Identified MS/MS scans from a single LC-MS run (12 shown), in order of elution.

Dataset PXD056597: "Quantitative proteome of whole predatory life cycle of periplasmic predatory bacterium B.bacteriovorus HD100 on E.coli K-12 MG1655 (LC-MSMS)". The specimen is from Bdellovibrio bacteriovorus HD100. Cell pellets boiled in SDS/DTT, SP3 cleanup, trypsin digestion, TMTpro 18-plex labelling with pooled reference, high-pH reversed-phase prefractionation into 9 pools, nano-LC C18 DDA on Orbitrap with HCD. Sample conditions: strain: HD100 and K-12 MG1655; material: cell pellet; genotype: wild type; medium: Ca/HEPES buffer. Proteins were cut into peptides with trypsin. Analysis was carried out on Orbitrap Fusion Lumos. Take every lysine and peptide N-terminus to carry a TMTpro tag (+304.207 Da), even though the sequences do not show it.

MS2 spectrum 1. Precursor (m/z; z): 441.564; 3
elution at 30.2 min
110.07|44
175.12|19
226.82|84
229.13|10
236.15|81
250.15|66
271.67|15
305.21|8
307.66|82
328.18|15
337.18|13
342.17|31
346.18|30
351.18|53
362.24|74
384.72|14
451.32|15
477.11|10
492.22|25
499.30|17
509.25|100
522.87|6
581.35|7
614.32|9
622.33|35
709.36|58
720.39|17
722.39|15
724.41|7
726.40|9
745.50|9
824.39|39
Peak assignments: {"imm H": 110.07, "y1": 175.12, "b2++": 250.15, "tag ion": 305.21, "b3++": 307.66, "b4-H2O++": 342.17, "y3": 346.18, "b4++": 351.18, "b1": 362.24, "y4-NH3": 492.22, "b2": 499.30, "y4": 509.25, "b3": 614.32, "y5": 622.33, "y6": 709.36, "y7": 824.39}
Peptide: GHDSLYGNR
Assignment confidence: confident, 99%
Molecular formula: C50[13C]7H88N16[15N]2O18; Calculated monoisotopic mass: 1321.6700 Da; Bonds covered: 7 of 8; Protein: CheW2 protein (cheW2, Q6MJF0)

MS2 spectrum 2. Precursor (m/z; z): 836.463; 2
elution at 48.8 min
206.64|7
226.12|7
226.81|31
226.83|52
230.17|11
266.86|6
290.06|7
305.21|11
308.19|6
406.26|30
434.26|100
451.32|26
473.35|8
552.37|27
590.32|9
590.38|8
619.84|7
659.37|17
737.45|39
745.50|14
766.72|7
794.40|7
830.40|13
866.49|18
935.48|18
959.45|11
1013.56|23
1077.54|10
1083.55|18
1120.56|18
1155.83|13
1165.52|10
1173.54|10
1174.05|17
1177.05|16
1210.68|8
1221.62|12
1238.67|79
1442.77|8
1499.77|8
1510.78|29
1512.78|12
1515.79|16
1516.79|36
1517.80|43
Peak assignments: {"int PQ": 226.12, "tag ion": 305.21, "a1": 406.26, "b1": 434.26, "y1": 451.32, "y2": 552.37, "y8++": 619.84, "b3": 659.37, "y4": 737.45, "y5": 866.49, "b5": 935.48, "y6": 1013.56, "b7": 1120.56, "y8": 1238.67}
Peptide: EPQFEGQTK
Assignment confidence: confident, 99%
Molecular formula: C62[13C]14H120N14[15N]4O23; Calculated monoisotopic mass: 1670.9125 Da; Bonds covered: 6 of 8; Protein: DNA gyrase subunit B (gyrB, Q6MRR8)

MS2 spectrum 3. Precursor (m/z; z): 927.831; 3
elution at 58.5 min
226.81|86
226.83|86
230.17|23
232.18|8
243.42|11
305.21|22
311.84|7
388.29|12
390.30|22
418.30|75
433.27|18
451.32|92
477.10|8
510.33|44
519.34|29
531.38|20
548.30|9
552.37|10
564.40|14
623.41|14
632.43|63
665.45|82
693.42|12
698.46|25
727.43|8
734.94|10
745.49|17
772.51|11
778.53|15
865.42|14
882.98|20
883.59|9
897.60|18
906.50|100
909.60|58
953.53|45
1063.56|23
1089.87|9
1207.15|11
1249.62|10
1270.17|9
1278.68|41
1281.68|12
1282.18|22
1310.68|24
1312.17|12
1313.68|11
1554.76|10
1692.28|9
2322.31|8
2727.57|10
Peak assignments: {"tag ion": 305.21, "b1": 433.27, "y1": 451.32, "b2": 548.30, "y6++": 693.42, "y3": 727.43, "b5": 865.42, "prec-CH4SO+++": 906.50, "y5": 953.53, "b7": 1063.56, "b9": 1249.62}
Peptide: QDTSEVVGEM(ox)KPEFEK
Assignment confidence: confident, 99%
Molecular formula: C103[13C]21H200N22[15N]6O40S; Calculated monoisotopic mass: 2780.4724 Da; Bonds covered: 9 of 15; Protein: ATP-dependent zinc metalloprotease FtsH 1 (ftsH1, Q6MLS7)

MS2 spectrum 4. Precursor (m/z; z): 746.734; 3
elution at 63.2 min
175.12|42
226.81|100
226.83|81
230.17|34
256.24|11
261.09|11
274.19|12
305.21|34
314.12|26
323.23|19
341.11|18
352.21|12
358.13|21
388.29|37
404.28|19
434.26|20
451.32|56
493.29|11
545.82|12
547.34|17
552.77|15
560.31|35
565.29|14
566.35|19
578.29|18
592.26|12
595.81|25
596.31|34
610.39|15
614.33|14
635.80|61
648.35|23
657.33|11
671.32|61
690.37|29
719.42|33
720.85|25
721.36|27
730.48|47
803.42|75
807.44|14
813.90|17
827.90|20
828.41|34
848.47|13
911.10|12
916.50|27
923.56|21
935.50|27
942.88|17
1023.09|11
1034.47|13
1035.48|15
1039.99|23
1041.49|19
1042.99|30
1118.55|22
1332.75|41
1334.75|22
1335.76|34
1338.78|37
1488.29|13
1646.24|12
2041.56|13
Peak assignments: {"tag ion": 305.21, "b1": 434.26, "y1": 451.32, "b2": 547.34, "y2": 566.35, "y7++": 595.81, "y7++ isotope": 596.31, "b12-NH3++": 828.41, "b5": 848.47, "b6": 935.50}
Peptide: EITAESIPQDFHDK
Assignment confidence: confident, 99%
Molecular formula: C87[13C]14H158N20[15N]4O32; Calculated monoisotopic mass: 2237.1825 Da; Bonds covered: 7 of 13; Protein: S-adenosylmethionine-dependent methyltransferase domain-containing protein (Bd3615, Q6MHD5)

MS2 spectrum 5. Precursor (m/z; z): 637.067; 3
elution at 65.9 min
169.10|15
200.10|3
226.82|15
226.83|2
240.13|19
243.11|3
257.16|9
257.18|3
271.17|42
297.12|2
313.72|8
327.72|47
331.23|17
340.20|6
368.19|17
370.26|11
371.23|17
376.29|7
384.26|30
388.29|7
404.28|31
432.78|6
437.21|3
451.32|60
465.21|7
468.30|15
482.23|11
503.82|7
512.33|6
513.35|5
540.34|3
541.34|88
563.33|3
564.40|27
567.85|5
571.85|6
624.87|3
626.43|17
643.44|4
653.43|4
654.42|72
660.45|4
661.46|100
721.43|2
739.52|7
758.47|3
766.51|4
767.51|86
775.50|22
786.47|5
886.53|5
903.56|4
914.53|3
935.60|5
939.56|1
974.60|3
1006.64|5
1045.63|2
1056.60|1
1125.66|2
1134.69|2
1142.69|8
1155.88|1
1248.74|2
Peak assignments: {"int PA": 169.10, "int AQ": 200.10, "int PAA": 240.13, "int QN": 243.11, "b2++": 271.17, "b3++": 327.72, "y3++": 331.23, "int PAAQ": 368.19, "a1": 376.29, "b4++": 384.26, "b1": 404.28, "b5++": 432.78, "y1": 451.32, "b6++": 468.30, "int PAAQN": 482.23, "b7++": 503.82, "a2": 513.35, "b2": 541.34, "y8-NH3++": 563.33, "y2": 564.40, "b8++": 567.85, "y8++": 571.85, "b9++": 624.87, "a3": 626.43, "y3-H2O": 643.44, "b3": 654.42, "y3": 661.46, "b11-NH3++": 721.43, "a4": 739.52, "y4-NH3": 758.47, "b4": 767.51, "y4": 775.50, "y5-NH3": 886.53, "y5": 903.56, "b6": 935.60, "y6": 974.60, "b7": 1006.64, "y7": 1045.63, "y8-NH3": 1125.66, "b8": 1134.69, "y8": 1142.69, "b9": 1248.74}
Peptide: VHIIPAAQNPLK
Assignment confidence: confident, 99%
Molecular formula: C76[13C]14H151N19[15N]4O21; Calculated monoisotopic mass: 1908.1806 Da; Bonds covered: 11 of 11; Protein: Multifunctional fusion protein (rsfS, Q6MGS6)

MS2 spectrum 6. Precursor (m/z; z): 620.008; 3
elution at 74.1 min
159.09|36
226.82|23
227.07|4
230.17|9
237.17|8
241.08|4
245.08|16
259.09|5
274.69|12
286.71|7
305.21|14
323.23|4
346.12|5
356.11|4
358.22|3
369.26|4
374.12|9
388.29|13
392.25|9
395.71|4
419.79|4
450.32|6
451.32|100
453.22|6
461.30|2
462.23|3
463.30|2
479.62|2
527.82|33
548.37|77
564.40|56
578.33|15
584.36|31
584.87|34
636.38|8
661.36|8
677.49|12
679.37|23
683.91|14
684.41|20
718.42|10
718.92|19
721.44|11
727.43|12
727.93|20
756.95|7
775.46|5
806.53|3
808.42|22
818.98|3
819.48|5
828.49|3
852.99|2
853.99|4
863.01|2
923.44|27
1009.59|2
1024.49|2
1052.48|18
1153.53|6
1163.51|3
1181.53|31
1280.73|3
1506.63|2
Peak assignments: {"imm W": 159.09, "int ED-H2O": 227.07, "int EE-H2O": 241.08, "int ED": 245.08, "int EE": 259.09, "tag ion": 305.21, "int TED": 346.12, "int EDE-H2O": 356.11, "int EDE": 374.12, "b1": 392.25, "y1": 451.32, "y2": 564.40, "b2": 578.33, "b3-H2O": 661.36, "y3": 677.49, "b3": 679.37, "y4": 806.53, "b4": 808.42, "b5": 923.44, "a6": 1024.49, "b6": 1052.48, "a7": 1153.53, "b7-H2O": 1163.51, "b7": 1181.53}
Peptide: SWTEDEELLK
Assignment confidence: confident, 99%
Molecular formula: C71[13C]14H134N14[15N]4O27; Calculated monoisotopic mass: 1857.0017 Da; Bonds covered: 9 of 9; Protein: Probable GTP-binding protein EngB (engB, Q6MPP2)

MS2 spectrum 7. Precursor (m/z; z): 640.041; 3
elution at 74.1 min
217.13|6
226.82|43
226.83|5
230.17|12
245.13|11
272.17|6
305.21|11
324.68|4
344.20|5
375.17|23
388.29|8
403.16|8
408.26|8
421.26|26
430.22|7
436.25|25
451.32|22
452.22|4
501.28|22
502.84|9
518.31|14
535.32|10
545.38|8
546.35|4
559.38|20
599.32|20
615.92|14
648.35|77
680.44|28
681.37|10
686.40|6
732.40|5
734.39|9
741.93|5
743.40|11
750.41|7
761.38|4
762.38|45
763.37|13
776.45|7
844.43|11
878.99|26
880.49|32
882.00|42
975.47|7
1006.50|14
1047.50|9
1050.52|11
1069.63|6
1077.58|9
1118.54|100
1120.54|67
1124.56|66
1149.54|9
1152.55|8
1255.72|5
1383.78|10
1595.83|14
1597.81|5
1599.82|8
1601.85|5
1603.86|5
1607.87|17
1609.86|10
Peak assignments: {"tag ion": 305.21, "a1": 408.26, "y4++": 421.26, "b1": 436.25, "y1": 451.32, "b2": 535.32, "b4-H2O": 732.40, "b10++": 734.39, "y10++": 741.93, "b4": 750.41, "y6": 1069.63, "b7": 1077.58, "y8": 1255.72, "y9": 1383.78}
Peptide: MVQSVLDAYRK
Assignment confidence: probable, 90%
Molecular formula: C73[13C]14H146N18[15N]4O23S; Calculated monoisotopic mass: 1917.1003 Da; Bonds covered: 7 of 10; Protein: Putative glycosyltransferase (capM1, Q6MPX6)
Further peaks fit a co-eluting peptide: MYYPFVR/2 at m/z 640.34, with y4 518.31, b2 599.32, y5 681.37, b3 762.38, y6 844.43

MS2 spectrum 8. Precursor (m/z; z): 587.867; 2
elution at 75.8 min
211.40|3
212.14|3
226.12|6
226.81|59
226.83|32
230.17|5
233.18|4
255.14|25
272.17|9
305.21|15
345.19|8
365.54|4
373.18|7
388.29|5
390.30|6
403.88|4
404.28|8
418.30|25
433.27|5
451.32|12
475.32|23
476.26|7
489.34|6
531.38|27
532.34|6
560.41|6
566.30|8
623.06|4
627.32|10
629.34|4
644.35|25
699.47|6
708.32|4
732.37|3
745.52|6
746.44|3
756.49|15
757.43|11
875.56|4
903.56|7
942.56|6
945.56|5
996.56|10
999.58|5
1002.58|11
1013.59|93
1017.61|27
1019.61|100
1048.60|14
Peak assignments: {"int PAG": 226.12, "y2-NH3": 255.14, "y2": 272.17, "tag ion": 305.21, "int PAGF": 373.18, "a1": 390.30, "b1": 418.30, "y4": 476.26, "b2": 531.38, "y6-NH3": 627.32, "y6": 644.35, "b4": 699.47, "b5": 756.49, "y7": 757.43, "b6": 903.56}
Peptide: LLPAGFPR
Assignment confidence: confident, 99%
Molecular formula: C50[13C]7H92N12[15N]2O12; Calculated monoisotopic mass: 1173.7195 Da; Bonds covered: 5 of 7; Protein: DOPA-dioxygenase-related protein (dopA, Q6MPW8)

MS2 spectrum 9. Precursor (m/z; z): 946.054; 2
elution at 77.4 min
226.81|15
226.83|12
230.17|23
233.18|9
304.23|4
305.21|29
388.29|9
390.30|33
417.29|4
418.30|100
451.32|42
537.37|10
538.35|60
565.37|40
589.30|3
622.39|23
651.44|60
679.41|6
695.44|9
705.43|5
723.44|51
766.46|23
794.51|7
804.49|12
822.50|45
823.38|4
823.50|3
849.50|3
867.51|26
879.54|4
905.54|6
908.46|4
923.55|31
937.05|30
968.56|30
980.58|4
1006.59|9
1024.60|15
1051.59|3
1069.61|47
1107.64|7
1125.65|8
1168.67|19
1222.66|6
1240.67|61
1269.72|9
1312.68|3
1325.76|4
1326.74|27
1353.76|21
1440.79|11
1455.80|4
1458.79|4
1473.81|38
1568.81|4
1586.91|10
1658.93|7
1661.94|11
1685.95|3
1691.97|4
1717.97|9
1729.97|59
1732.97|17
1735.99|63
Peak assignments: {"tag ion": 305.21, "a1": 390.30, "b1": 418.30, "y1": 451.32, "a2": 537.37, "y2": 538.35, "b2": 565.37, "b3": 622.39, "y3": 651.44, "a4": 695.44, "b4-H2O": 705.43, "b4": 723.44, "y4": 766.46, "a5": 794.51, "b5-H2O": 804.49, "b5": 822.50, "y5-H2O": 849.50, "y5": 867.51, "b6-H2O": 905.54, "b6": 923.55, "prec-H2O++": 937.05, "y6": 968.56, "b7-H2O": 1006.59, "b7": 1024.60, "y7-H2O": 1051.59, "y7": 1069.61, "b8-H2O": 1107.64, "b8": 1125.65, "y8": 1168.67, "b9-H2O": 1222.66, "b9": 1240.67, "y9": 1269.72, "a10": 1325.76, "y10": 1326.74, "b10": 1353.76, "b11": 1440.79, "y11-H2O": 1455.80, "y11": 1473.81}
Peptide: LFGTVTTTDISK
Assignment confidence: confident, 99%
Molecular formula: C73[13C]14H145N15[15N]4O26; Calculated monoisotopic mass: 1890.0959 Da; Bonds covered: 11 of 11; Protein: Large ribosomal subunit protein bL9 (rplI, Q6MRP1)

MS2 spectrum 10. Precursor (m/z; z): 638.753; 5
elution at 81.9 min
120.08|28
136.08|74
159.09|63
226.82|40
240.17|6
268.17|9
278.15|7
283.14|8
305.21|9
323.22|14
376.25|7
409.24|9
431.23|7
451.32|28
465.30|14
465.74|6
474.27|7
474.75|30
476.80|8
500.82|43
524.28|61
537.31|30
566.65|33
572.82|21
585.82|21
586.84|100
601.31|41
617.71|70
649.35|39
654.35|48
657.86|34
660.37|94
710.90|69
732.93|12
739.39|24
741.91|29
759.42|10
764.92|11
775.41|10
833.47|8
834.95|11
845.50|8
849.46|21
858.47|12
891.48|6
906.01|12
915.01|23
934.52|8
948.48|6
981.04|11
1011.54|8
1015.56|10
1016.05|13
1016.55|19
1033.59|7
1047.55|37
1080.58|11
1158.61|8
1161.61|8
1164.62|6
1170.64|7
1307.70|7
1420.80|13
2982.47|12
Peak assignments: {"imm Y": 136.08, "int PGI": 268.17, "tag ion": 305.21, "int PGIY": 431.23, "y1": 451.32, "b5-H2O++": 465.74, "b5++": 474.75, "b6++": 524.28, "y7++": 537.31, "y8++": 572.82, "b8++": 601.31, "b9-NH3++": 649.35, "b9++": 657.86, "y12-CH4SO++": 732.93, "b10++": 739.39, "y12++": 764.92, "b5": 948.48, "b6": 1047.55}
Peptide: HYQTNVPGIYAIGDVIAGPM(ox)LAHK
Assignment confidence: probable, 90%
Molecular formula: C133[13C]14H231N33[15N]4O39S; Calculated monoisotopic mass: 3188.7302 Da; Bonds covered: 9 of 23; Protein: Dihydrolipoyl dehydrogenase (lpdA, Q6MJP0)

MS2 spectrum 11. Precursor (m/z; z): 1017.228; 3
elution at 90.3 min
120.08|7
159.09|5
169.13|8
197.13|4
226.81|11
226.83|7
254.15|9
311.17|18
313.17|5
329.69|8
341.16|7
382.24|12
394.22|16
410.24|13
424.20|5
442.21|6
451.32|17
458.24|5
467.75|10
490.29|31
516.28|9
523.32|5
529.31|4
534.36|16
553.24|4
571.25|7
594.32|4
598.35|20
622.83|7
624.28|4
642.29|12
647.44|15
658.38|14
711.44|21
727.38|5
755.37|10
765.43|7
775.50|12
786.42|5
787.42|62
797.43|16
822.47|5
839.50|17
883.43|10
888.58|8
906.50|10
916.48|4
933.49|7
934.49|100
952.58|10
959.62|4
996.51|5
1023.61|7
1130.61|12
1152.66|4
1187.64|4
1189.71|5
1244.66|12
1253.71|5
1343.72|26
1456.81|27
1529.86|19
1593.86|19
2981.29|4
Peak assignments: {"imm F": 120.08, "imm W": 159.09, "int PV-CO": 169.13, "int PV": 197.13, "int PVG": 254.15, "int PVGG": 311.17, "int PGW": 341.16, "int PVGGV": 410.24, "int PGWT": 442.21, "y1": 451.32, "b2": 490.29, "int PVGGVI": 523.32, "y2-CH4SO": 534.36, "int PGWTE": 571.25, "y2": 598.35, "int PGWTEA": 642.29, "y3-CH4SO": 647.44, "b4": 658.38, "y3": 711.44, "y11-CH4SO++": 765.43, "y4-CH4SO": 775.50, "b5": 787.42, "y11++": 797.43, "y4-NH3": 822.47, "y4": 839.50, "y5-CH4SO": 888.58, "a6": 906.50, "b6-H2O": 916.48, "b6": 934.49, "y5": 952.58, "y6-CH4SO": 959.62, "y6": 1023.61, "b8": 1130.61, "y7": 1152.66, "b9": 1187.64, "y8-CH4SO": 1189.71, "b10": 1244.66, "y8": 1253.71, "b11": 1343.72, "b12": 1456.81, "y11-CH4SO": 1529.86, "y11": 1593.86}
Peptide: GQPAEFPVGGVIPGWTEALQLM(ox)K
Assignment confidence: confident, 99%
Molecular formula: C128[13C]14H223N29[15N]4O38S; Calculated monoisotopic mass: 3048.6604 Da; Bonds covered: 17 of 22; Protein: Peptidyl-prolyl cis-trans isomerase (fkpA, Q6MK44)

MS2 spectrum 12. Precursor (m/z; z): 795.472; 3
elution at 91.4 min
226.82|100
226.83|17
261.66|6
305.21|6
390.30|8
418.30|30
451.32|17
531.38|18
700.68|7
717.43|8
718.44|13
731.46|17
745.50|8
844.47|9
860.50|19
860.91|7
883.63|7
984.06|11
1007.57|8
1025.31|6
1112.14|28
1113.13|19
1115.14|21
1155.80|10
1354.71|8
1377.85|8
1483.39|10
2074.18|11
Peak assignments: {"tag ion": 305.21, "a1": 390.30, "b1": 418.30, "y1": 451.32, "b2": 531.38, "b4": 731.46, "b5": 860.50, "y2": 883.63, "y11++": 984.06, "b6": 1007.57, "b9": 1354.71, "y6": 1377.85}
Peptide: LLAEEFFAEFKK
Assignment confidence: confident, 99%
Molecular formula: C96[13C]21H181N17[15N]6O28; Calculated monoisotopic mass: 2383.3973 Da; Bonds covered: 8 of 11; Protein: 6-carboxy-5,6,7,8-tetrahydropterin synthase (Bd1864, Q6MLZ0)